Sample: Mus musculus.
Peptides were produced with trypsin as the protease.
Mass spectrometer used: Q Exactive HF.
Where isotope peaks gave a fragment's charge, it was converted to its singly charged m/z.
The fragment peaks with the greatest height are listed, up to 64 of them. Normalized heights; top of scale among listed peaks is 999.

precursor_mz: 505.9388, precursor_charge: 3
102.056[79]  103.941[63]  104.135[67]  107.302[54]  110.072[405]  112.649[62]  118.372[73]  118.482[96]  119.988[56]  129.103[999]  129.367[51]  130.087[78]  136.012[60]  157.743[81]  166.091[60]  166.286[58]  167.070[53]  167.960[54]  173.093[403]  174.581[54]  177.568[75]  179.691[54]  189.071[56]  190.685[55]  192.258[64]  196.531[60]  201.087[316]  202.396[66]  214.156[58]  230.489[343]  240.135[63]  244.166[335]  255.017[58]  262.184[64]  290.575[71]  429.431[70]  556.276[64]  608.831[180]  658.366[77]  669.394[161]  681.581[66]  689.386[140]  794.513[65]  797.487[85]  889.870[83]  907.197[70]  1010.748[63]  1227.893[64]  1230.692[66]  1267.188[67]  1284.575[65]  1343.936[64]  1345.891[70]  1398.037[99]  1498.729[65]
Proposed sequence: AEVAEKQATESKPK
Confidence in the match: 0.90
PTMs: none | Molecular formula: C64H110N18O24 | Theoretical neutral mass: 1514.7940 Da | Precursor mass error: +0.4 ppm | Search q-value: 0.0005 | Neutral mass: 1514.795 Da | Order not shown by the fragments: A1-E2, A4-A8, T9-K12, P13-K14
Interpreted peaks: y1-H2O+ at 129.103, a2+ at 173.093, y2+ at 244.166, b2+ at 201.087, y11++ at 608.831, y6+ at 689.386, E immonium at 102.056, y1-NH3+ at 130.087, y12++ at 658.366